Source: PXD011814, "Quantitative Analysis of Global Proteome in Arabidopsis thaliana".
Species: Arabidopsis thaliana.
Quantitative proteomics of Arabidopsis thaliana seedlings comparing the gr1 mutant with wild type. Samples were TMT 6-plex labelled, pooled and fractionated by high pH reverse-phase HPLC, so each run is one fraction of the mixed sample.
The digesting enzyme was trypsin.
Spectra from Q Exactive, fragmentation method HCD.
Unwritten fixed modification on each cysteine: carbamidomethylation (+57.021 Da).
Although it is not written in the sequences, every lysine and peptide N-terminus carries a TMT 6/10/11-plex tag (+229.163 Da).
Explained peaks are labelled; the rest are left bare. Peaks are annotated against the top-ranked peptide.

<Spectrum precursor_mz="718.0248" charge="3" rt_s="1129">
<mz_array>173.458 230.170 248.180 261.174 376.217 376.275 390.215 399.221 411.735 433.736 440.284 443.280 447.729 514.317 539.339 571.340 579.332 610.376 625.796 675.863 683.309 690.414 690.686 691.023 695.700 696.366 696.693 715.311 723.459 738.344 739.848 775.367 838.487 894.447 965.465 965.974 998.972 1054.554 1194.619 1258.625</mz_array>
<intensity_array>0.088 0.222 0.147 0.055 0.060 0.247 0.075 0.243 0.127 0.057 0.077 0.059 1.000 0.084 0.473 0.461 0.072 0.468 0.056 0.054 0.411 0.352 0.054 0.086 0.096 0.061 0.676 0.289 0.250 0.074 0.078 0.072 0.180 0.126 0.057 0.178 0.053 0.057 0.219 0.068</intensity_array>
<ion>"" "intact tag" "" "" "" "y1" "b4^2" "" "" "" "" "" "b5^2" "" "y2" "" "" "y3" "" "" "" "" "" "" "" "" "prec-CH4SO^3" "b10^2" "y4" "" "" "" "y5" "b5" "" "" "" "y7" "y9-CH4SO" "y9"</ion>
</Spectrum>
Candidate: RYTEN[Deamidated]GM[Oxidation]SEDLAYK (99%)
Precursor mass error: -1.6 ppm | Share of listed intensity explained: 58% | Bond coverage: 8 of 13 | Protein: Ketol-acid reductoisomerase, chloroplastic (At3g58610, Q05758) | Position in protein: 331-344 | Measured neutral mass: 2151.053 Da